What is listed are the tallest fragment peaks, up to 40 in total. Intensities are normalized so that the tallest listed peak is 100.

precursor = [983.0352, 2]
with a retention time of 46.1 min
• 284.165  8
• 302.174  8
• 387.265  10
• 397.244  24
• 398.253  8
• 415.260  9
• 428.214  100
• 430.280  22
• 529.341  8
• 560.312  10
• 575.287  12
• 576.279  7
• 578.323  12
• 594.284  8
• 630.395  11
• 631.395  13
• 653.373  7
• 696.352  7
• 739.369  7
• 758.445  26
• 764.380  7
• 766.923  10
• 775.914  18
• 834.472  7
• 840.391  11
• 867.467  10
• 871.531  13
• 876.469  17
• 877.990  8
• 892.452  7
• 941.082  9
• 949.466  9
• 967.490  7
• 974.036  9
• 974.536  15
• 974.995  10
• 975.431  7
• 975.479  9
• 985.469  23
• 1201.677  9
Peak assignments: y4+ = 430.280, y5+ +V = 529.341, y6+ +T = 630.395, y7+ +Q = 758.445, y8+ +L = 871.531, y11+ +TTQ = 1201.677, y14++ +YEG = 775.914, b3+ +ITS = 302.174, b4+ +I = 415.260, b5+ +Y = 578.323, b7+ +EG = 764.380, y16-NH3++ = 867.467, b3-H2O+ = 284.165, b4-H2O+ = 397.244, b5-H2O+ = 560.312, p-H2O++ = 974.036, p-NH3++ = 974.536
Candidate peptides:
1. ITSIYEGTTQLQTVAAIR | 99%
Molecular formula: C86H145N23O29; Monoisotopic mass: 1964.0579 Da; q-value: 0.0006; Precursor neutral mass: 1964.056 Da; Order not fixed by the main ion series: I1-S3, E6-G7, T8-Q10, A15-R18

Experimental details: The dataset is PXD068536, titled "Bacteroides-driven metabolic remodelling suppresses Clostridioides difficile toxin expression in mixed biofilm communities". The sample was sourced from Phocaeicola dorei CL02T00C15. Sample conditions: strain: CL02T00C15; medium: SAB+ broth. The protease here was trypsin. Instrument = timsTOF Pro.